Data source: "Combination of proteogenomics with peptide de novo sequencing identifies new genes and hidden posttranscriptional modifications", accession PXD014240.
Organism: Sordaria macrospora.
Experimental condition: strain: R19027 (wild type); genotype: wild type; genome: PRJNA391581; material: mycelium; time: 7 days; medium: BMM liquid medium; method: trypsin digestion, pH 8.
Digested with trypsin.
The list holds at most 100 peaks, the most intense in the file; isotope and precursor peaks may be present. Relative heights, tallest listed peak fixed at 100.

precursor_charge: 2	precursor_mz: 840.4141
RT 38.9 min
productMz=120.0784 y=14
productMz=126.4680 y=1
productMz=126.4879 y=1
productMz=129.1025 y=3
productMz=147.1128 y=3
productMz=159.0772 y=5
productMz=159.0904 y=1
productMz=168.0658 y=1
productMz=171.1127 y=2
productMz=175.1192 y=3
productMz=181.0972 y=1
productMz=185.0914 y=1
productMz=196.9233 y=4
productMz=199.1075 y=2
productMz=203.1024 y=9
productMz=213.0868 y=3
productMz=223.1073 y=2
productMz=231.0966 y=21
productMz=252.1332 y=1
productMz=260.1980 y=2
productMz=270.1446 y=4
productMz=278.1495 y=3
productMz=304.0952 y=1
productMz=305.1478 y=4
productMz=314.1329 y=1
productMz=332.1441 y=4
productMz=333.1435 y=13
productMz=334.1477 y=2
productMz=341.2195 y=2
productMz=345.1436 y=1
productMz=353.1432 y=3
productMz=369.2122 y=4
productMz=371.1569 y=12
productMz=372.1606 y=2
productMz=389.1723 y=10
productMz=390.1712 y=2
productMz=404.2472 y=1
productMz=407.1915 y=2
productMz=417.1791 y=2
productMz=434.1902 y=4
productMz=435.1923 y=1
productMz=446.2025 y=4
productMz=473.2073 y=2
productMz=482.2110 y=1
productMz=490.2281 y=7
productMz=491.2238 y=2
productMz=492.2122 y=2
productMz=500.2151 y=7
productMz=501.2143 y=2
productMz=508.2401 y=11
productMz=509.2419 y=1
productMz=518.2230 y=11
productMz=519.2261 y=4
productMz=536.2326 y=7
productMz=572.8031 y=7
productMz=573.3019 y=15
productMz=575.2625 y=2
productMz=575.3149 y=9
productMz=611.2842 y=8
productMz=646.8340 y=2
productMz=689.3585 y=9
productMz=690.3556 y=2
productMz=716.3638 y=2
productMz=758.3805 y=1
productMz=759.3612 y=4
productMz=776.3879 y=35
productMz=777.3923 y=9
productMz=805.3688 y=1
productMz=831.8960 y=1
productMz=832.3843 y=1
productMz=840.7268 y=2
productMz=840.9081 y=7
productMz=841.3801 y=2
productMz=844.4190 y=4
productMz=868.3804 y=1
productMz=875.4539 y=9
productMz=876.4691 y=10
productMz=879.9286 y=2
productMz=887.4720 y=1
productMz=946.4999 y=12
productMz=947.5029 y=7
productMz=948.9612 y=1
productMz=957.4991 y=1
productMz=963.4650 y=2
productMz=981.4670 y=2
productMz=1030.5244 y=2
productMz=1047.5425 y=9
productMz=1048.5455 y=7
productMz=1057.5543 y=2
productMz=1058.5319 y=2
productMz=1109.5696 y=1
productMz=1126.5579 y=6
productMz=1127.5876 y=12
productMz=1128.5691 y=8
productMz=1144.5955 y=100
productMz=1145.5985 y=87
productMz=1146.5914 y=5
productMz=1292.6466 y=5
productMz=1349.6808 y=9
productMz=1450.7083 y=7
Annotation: y1 147.1128, y2 260.1980, y4 404.2472, y6 575.3149, y7 689.3585, y8 776.3879, y9 875.4539, y10 946.4999, y11 1047.5425, y12 1144.5955, y12(2+) 572.8031, b2 231.0966, b3 332.1441, b4 389.1723, b5 536.2326, b8 805.3688, y1-H2O 129.1025, y8-H2O 758.3805, y8-NH3 759.3612, y11-NH3 1030.5244, y12-NH3 1127.5876, y15-H2O(2+) 716.3638, b2-H2O 213.0868, b3-H2O 314.1329, b4-H2O 371.1569, b5-H2O 518.2230, a2 203.1024, a5 508.2401, parent-NH3(2+) 831.8960, internal TG 159.0772, internal AV 171.1127, internal PT-H2O 181.0972, internal PT 199.1075, internal PTA-H2O 252.1332, internal PTA 270.1446, internal PTAV 369.2122, Imm-F 120.0784, b4-H2O iso1 372.1606, a5 iso1 509.2419, b5-H2O iso1 519.2261, y7 iso1 690.3556, y8 iso1 777.3923, y10 iso1 947.5029, y11 iso1 1048.5455, y12 iso1 1145.5985
Best hit: TETGFPTAVSNGNGSLK, probability 0.99
PTMs: none
Chemical formula: C71H114N20O27
Calculated monoisotopic mass: 1678.8162 Da
Mass error: -1.5 ppm
Bond coverage: 13 of 16
Source protein: CTLH domain-containing protein (SMACR_04484, A0A8S9A2Z3)
Position in protein: 213-229
Organism: Sordaria macrospora
Measured neutral mass: 1678.814 Da
Order not shown by the fragments: T1-E2, G12-N13, G14-S15